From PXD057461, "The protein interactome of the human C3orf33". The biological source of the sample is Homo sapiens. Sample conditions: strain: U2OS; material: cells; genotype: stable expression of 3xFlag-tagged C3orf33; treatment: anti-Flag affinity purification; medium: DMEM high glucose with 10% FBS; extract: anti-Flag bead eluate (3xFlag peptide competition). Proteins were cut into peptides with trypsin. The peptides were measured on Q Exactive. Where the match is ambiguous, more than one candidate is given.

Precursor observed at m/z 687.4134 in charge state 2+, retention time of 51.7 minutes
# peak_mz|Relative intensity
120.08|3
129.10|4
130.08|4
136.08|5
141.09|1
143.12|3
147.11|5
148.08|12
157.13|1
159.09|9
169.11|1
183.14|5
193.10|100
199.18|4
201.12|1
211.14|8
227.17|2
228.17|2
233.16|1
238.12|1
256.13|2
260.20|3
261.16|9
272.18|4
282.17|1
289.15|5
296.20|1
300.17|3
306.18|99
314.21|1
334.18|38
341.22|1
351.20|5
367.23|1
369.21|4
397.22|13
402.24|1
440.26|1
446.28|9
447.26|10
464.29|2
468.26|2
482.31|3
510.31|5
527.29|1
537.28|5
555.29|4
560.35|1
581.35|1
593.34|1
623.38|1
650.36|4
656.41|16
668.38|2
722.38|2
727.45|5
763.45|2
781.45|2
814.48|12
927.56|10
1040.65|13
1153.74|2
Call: (cam)-YLLISAPLWIK
Reliability: 85%
PTMs: carbamidomethylation on the N-terminus; Monoisotopic mass: 1372.8119 Da; Mass error: +0.3 ppm; Explained intensity: 81%; Bonds covered: 9 of 10; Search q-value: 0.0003; Species: Homo sapiens; Neutral mass: 1372.812 Da; Order not fixed by the main ion series: P7-L8
What each peak is: 193.10 = a1; 306.18 = a2; 334.18 = b2; 656.41 = y5; 397.22 = int. PLW; 1040.65 = y9; 814.48 = y7; 927.56 = y8; 447.26 = b3; 159.09 = Imm-W; 446.28 = y3; 211.14 = int. PL; 727.45 = y6; 147.11 = y1; 510.31 = int. PLWI; 136.08 = Imm-Y; 199.18 = int. LL-CO; 272.18 = int. LW-CO; 369.21 = int. ISAP; 260.20 = y2; 300.17 = int. LW; 227.17 = int. LL; 256.13 = int. SAP; 468.26 = int. APLW; 464.29 = y8 2+; 1153.74 = y10; 560.35 = b4; 238.12 = int. SAP-H2O; 314.21 = int. LIS; 201.12 = int. IS; 296.20 = int. LIS-H2O